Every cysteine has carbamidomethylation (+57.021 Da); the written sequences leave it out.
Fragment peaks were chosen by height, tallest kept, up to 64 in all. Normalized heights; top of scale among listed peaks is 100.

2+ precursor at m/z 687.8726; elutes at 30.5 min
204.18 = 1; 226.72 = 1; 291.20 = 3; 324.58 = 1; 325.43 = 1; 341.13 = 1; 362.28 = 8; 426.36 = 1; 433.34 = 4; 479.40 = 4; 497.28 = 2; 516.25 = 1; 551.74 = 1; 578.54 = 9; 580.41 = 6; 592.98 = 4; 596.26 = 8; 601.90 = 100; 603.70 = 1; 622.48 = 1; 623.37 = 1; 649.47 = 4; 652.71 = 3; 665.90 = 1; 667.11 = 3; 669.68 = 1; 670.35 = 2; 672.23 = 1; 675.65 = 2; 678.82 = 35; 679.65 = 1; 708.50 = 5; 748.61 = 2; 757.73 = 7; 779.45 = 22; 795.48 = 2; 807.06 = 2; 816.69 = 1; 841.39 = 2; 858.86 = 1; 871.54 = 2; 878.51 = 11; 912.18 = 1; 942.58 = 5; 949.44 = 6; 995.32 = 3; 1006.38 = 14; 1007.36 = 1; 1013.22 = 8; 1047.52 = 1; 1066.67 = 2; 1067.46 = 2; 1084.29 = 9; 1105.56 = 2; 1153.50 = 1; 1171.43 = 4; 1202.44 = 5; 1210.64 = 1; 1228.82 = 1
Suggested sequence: ATPVGAVAQFAASGK
Est. probability: 99%
Close rivals: none in contention
Mods: none | Elemental formula: C61H99N17O19 | Monoisotopic mass: 1373.7303 Da | Mass error: +0.2 ppm | Protein match: Pyruvate:ferredoxin oxidoreductase (nifJ_3, A0A136WEC6) | Protein's organism: Anaerotignum neopropionicum | Measured neutral mass: 1373.731 Da | Order not fixed by the main ion series: A1-T2, P3-V4, G14-K15
Interpreted peaks:
204.18 = 1 (?); 226.72 = 1 (?); 291.20 = 3 (y3); 324.58 = 1 (?); 325.43 = 1 (?); 341.13 = 1 (?); 362.28 = 8 (y4); 426.36 = 1 (?); 433.34 = 4 (y5); 479.40 = 4 (b6-H2O); 497.28 = 2 (b6); 516.25 = 1 (?); 551.74 = 1 (?); 578.54 = 9 (b7-H2O); 580.41 = 6 (y6); 592.98 = 4 (y13-H2O^2); 596.26 = 8 (b7); 601.90 = 100 (y13^2); 603.70 = 1 (?); 622.48 = 1 (?); 623.37 = 1 (?); 649.47 = 4 (b8-H2O); 652.71 = 3 (?); 665.90 = 1 (?); 667.11 = 3 (?); 669.68 = 1 (?); 670.35 = 2 (?); 672.23 = 1 (?); 675.65 = 2 (?); 678.82 = 35 (prec-H2O^2); 679.65 = 1 (?); 708.50 = 5 (y7); 748.61 = 2 (?); 757.73 = 7 (?); 779.45 = 22 (y8); 795.48 = 2 (?); 807.06 = 2 (?); 816.69 = 1 (?); 841.39 = 2 (?); 858.86 = 1 (?); 871.54 = 2 (?); 878.51 = 11 (y9); 912.18 = 1 (?); 942.58 = 5 (b10); 949.44 = 6 (y10); 995.32 = 3 (b11-H2O); 1006.38 = 14 (y11); 1007.36 = 1 (y11+i); 1013.22 = 8 (?); 1047.52 = 1 (?); 1066.67 = 2 (?); 1067.46 = 2 (?); 1084.29 = 9 (b12); 1105.56 = 2 (?); 1153.50 = 1 (?); 1171.43 = 4 (b13); 1202.44 = 5 (y13); 1210.64 = 1 (?); 1228.82 = 1 (?)

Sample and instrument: Species listed for the study: Acetobacterium wieringae and Anaerotignum neopropionicum DSM 3847. Digestion enzyme: trypsin. Fragmentation was carried out by CID, with LTQ Orbitrap as the instrument. Fragment masses are of low resolution, good to about 0.5 m/z.